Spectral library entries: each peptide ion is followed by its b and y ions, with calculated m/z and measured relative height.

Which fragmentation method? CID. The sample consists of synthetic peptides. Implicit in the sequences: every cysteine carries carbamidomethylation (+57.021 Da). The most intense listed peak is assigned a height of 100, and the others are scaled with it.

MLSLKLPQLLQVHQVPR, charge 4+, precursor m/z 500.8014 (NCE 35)
175.119 1 y1
186.124 1 y3^2
245.132 5 b2
245.814 1 y6^3
250.153 1 y4^2
272.172 1 y2
287.175 1 b5^2
288.500 1 y7^3
318.682 1 y5^2
326.194 1 y8^3
332.164 1 b3
363.889 1 y9^3
368.217 1 y6^2
371.240 1 y3
392.243 1 b7^2
406.575 1 y10^3
432.246 1 y7^2
438.926 2 y11^3
456.273 1 b8^2
476.621 1 y12^3
488.788 3 y8^2
499.299 1 y4
501.302 1 b13^3
512.815 1 b9^2
519.319 2 y13^3
543.988 1 b14^3
545.330 1 y9^2
557.014 4 y14^3
569.357 1 b10^2
573.343 1 b5
577.011 1 b15^3
586.025 100 y15^3
609.359 1 y10^2
609.362 1 b16^3
623.719 25 y16^3
633.386 1 b11^2
636.358 1 y5
657.886 4 y11^2
686.427 1 b6
714.428 2 y12^2
735.426 1 y6
751.450 1 b13^2
778.475 1 y13^2
783.480 1 b7
815.479 1 b14^2
863.485 1 y7
911.538 1 b8
913.540 1 b16^2
976.569 1 y8
1024.622 1 b9
1089.653 1 y9

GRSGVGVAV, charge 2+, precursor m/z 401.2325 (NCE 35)
118.086 7 y1
189.123 52 y2
214.130 1 b2
229.130 1 b5^2
257.640 1 b6^2
288.192 1 y3
301.162 1 b3
307.174 6 b7^2
342.693 100 b8^2
345.213 4 y4
358.183 1 b4
444.282 1 y5
457.252 8 b5
501.303 1 y6
514.273 3 b6
588.335 1 y7
613.342 96 b7
684.379 50 b8

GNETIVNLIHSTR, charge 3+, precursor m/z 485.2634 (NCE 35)
172.072 5 b2
175.119 1 y1
182.103 1 y3^2
250.632 2 y4^2
276.167 1 y2
301.114 8 b3
307.174 2 y5^2
363.716 4 y6^2
402.162 7 b4
420.738 17 y7^2
470.272 100 y8^2
500.258 5 y4
515.246 10 b5
526.814 70 y9^2
546.296 1 b10^2
577.338 74 y10^2
589.812 1 b11^2
613.342 2 y5
614.314 3 b6
640.336 2 b12^2
641.859 59 y11^2
698.881 2 y12^2
726.426 1 y6
728.357 1 b7
840.469 1 y7
841.441 1 b8
954.525 1 b9

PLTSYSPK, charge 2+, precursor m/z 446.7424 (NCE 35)
147.113 1 y1
211.144 20 b2
244.166 3 y2
291.150 1 y5^2
312.192 6 b3
331.198 3 y3
341.674 1 y6^2
398.216 1 y7^2
399.224 1 b4
494.261 3 y4
562.287 1 b5
581.293 11 y5
649.319 1 b6
682.341 100 y6
746.372 1 b7
795.425 11 y7

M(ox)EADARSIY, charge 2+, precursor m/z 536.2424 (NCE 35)
182.081 18 y1
269.653 1 y4^2
277.085 22 b2
295.165 3 y2
345.647 5 b6^2
348.122 26 b3
382.197 2 y3
389.163 19 b7^2
398.203 1 y7^2
445.705 100 b8^2
463.149 19 b4
534.186 1 b5
538.298 1 y4
609.336 33 y5
690.288 11 b6
724.362 48 y6
777.320 15 b7
795.400 63 y7
890.404 45 b8
924.442 4 y8

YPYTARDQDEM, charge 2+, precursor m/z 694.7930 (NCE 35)
261.123 26 b2
279.101 6 y2
394.128 5 y3
397.161 9 y6^2
424.187 12 b3
434.203 3 b7^2
483.203 3 y8^2
498.233 8 b8^2
522.186 11 y4
525.234 14 b4
555.746 62 b9^2
564.735 11 y9^2
596.271 6 b5
613.261 100 y10^2
620.267 58 b10^2
637.213 9 y5
752.373 15 b6
793.315 17 y6
864.352 31 y7
867.400 19 b7
965.399 51 y8
995.458 14 b8
1110.485 23 b9
1128.463 46 y9
1225.515 9 y10
1239.528 8 b10

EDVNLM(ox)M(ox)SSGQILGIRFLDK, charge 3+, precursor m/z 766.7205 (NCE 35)
245.077 2 b2
262.140 2 y2
339.700 2 y5^2
344.145 4 b3
375.224 2 y3
396.242 3 y6^2
424.753 7 y7^2
458.188 2 b4
481.295 6 y8^2
522.292 4 y4
537.837 3 y9^2
571.272 4 b5
630.377 11 y11^2
678.393 5 y5
717.409 27 y13^2
718.308 10 b6
790.927 49 y14^2
791.477 49 y6
848.499 6 y7
864.445 100 y15^2
865.343 18 b7
888.935 9 b16^2
920.987 42 y16^2
952.375 3 b8
961.583 7 y8
962.469 6 b17^2
978.008 42 y17^2
1027.542 14 y18^2
1039.407 2 b9
1074.667 2 y9
1076.524 5 b19^2
1085.056 5 y19^2
1202.726 1 y10
1224.487 1 b11
1259.747 1 y11
1337.571 1 b12
1433.811 1 y13
1840.966 1 y16

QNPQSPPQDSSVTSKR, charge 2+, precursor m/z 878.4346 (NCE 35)
303.214 1 y2
340.162 2 b3
390.246 2 y3
440.230 1 y8^2
468.220 1 b4
491.294 6 y4
504.259 1 y9^2
552.786 1 y10^2
555.252 5 b5
590.362 2 y5
601.312 41 y11^2
644.828 10 y12^2
652.305 1 b6
677.394 3 y6
708.857 1 y13^2
749.358 2 b7
757.384 100 y14^2
764.426 61 y7
791.379 1 b15^2
814.405 8 y15^2
879.453 1 y8
992.443 10 b9
1007.512 2 y9
1079.475 1 b10
1104.564 9 y10
1166.507 1 b11
1201.617 94 y11
1265.576 1 b12
1288.649 14 y12
1366.623 1 b13
1416.708 1 y13
1453.655 1 b14
1513.760 8 y14
1581.750 1 b15
1627.803 1 y15